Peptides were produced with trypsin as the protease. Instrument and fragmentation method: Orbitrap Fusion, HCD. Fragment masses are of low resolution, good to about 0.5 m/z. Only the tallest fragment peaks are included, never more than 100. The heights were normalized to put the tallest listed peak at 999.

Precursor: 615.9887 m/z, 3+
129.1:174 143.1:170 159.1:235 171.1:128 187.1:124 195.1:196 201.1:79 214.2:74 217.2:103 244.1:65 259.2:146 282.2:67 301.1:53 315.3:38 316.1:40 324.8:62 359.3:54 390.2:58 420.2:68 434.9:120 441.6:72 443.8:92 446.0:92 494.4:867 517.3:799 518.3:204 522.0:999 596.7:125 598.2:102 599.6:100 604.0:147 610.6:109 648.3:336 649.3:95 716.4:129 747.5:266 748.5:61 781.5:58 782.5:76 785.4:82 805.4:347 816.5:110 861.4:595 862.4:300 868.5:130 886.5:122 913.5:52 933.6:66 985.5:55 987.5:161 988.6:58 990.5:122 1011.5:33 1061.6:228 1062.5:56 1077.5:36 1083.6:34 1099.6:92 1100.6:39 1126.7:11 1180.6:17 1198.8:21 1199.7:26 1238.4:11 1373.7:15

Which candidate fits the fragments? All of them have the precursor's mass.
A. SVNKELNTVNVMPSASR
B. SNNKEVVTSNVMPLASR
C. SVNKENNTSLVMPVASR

A

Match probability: 99%
Peak labels:
m/z 517.3: y5
m/z 861.4: y8
m/z 648.3: y6
m/z 862.4: y8 isotope
m/z 747.5: y7
m/z 159.1: a2
m/z 1061.6: y10
m/z 518.3: y5 isotope
m/z 259.2: y5++
m/z 868.5: b8-H2O
m/z 187.1: b2
m/z 886.5: b8
m/z 434.9: b8-H2O++
m/z 649.3: y6 isotope
m/z 443.8: b8++
m/z 1099.6: b10
m/z 785.4: b7
m/z 420.2: y4
m/z 324.8: y6++
m/z 1062.5: y10 isotope
m/z 985.5: b9
m/z 301.1: b3
m/z 316.1: y3-NH3
m/z 1100.6: b10 isotope
m/z 315.3: y3-H2O
m/z 1198.8: b11
m/z 1180.6: b11-H2O